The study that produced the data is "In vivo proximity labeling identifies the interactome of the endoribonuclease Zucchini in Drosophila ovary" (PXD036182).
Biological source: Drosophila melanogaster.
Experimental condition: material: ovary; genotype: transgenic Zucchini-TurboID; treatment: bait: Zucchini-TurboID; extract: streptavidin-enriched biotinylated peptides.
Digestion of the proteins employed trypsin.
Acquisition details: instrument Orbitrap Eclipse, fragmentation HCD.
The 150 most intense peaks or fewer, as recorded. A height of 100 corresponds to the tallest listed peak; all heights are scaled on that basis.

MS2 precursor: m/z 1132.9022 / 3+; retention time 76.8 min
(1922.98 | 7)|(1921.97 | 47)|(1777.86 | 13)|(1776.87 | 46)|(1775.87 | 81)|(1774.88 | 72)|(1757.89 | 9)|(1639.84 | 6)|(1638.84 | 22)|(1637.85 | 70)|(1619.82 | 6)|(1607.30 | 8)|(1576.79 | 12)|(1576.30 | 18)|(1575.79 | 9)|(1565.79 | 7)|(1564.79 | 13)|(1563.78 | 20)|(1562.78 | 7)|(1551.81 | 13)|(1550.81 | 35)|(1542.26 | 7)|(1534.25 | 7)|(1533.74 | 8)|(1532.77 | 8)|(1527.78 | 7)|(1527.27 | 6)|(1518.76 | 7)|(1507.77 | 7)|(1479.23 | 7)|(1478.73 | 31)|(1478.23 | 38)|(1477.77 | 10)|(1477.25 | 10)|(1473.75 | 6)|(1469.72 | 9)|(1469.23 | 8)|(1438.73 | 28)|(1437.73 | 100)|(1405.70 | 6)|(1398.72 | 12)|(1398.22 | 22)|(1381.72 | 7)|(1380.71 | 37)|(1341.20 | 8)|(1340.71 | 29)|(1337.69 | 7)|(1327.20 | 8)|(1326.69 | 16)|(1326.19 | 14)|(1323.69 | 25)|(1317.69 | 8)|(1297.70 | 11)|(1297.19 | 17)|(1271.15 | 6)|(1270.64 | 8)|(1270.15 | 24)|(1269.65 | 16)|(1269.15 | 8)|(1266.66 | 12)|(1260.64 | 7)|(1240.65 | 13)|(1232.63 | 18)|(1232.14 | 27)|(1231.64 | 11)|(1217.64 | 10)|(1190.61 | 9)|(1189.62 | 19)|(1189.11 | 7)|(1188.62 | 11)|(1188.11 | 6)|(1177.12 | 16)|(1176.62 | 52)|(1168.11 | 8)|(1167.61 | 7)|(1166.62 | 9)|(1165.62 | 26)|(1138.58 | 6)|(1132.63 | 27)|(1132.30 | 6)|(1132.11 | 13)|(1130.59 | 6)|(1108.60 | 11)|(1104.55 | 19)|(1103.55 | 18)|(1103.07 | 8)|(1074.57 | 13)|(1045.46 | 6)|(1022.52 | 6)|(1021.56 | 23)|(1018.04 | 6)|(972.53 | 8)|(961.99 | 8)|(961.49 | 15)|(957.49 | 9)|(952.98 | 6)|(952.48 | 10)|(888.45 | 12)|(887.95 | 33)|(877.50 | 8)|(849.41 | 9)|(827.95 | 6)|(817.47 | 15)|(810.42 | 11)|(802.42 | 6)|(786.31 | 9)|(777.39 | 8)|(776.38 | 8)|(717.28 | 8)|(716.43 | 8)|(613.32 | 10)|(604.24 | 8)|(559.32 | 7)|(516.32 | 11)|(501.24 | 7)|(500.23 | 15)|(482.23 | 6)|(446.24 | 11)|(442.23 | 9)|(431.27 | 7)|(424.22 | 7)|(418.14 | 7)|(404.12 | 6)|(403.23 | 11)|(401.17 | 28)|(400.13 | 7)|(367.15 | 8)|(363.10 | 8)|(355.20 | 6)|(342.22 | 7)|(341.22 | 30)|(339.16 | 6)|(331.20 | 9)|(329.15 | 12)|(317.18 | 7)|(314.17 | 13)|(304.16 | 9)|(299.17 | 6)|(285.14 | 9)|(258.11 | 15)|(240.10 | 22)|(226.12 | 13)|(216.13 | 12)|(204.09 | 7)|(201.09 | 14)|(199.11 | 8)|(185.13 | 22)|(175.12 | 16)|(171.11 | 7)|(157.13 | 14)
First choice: IAEQC[Carbamidomethyl]DSLQGFLIFHSLGGGTGSGFTSLLVER [confident]
Theoretical neutral mass: 3395.6820 Da
Precursor mass error: +0.8 ppm
Explained intensity: 57%
Bond coverage: 27 of 31
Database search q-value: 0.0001
Source protein: Tubulin alpha-4 chain (alphaTub67C, P06606)
Position in protein: 136-167
Species: Drosophila melanogaster
Neutral mass: 3395.685 Da
Interpreted peaks: 157.13 -> a2, 171.11 -> internal LG, 175.12 -> y1, 185.13 -> b2, 201.09 -> internal AE, 240.10 -> internal EQ-H2O, 258.11 -> internal EQ, 285.14 -> internal FH, 299.17 -> internal LQG, 304.16 -> y2, 314.17 -> b3, 329.15 -> internal AEQ, 363.10 -> internal C[Carbamidomethyl]DS, 400.13 -> internal EQC[Carbamidomethyl]-H2O, 403.23 -> y3, 404.12 -> internal QC[Carbamidomethyl]D, 418.14 -> internal EQC[Carbamidomethyl], 424.22 -> b4-H2O, 431.27 -> internal GFLI, 442.23 -> b4, 516.32 -> y4, 716.43 -> y6, 717.28 -> b6, 786.31 -> b7-H2O, 810.42 -> y17-H2O++, 817.47 -> y7, 887.95 -> y18++, 888.45 -> y18++ iso1, 952.48 -> y19-H2O++, 952.98 -> y19-H2O++ iso1, 961.49 -> y19++, 961.99 -> y19++ iso1, 1018.04 -> y20++, 1021.56 -> y9, 1045.46 -> b9, 1074.57 -> y21++, 1108.60 -> y10, 1165.62 -> y11, 1166.62 -> y11 iso1, 1167.61 -> y23-H2O++, 1168.11 -> y23-H2O++ iso1, 1176.62 -> y23++, 1177.12 -> y23++ iso1, 1231.64 -> y24-H2O++, 1232.14 -> y24-NH3++, 1232.63 -> y24-NH3++ iso1, 1240.65 -> y24++, 1266.66 -> y12, 1297.19 -> y25++, 1297.70 -> y25++ iso1, 1323.69 -> y13, 1340.71 -> y26++, 1341.20 -> y26++ iso1, 1380.71 -> y14, 1381.72 -> y14 iso1, 1398.22 -> y27++, 1398.72 -> y27++ iso1, 1437.73 -> y15, 1438.73 -> y15 iso1, 1469.23 -> y28-H2O++, 1478.23 -> y28++, 1478.73 -> y28++ iso1, 1479.23 -> y28++ iso2, 1533.74 -> y29-NH3++, 1534.25 -> y29-NH3++ iso1, 1542.26 -> y29++, 1550.81 -> y16, 1551.81 -> y16 iso1, 1619.82 -> y17-H2O, 1637.85 -> y17, 1638.84 -> y17 iso1, 1639.84 -> y17 iso2, 1757.89 -> y18-NH3, 1921.97 -> y19, 1922.98 -> y19 iso1
Likely co-fragmented peptide: ATAPTSDVLYVALTSKPDGTSTLFFSYLSSPR (3+, m/z 1131.58): 446.24 -> y4, 559.32 -> y5, 1103.55 -> y9, 1317.69 -> y11, 1562.78 -> y14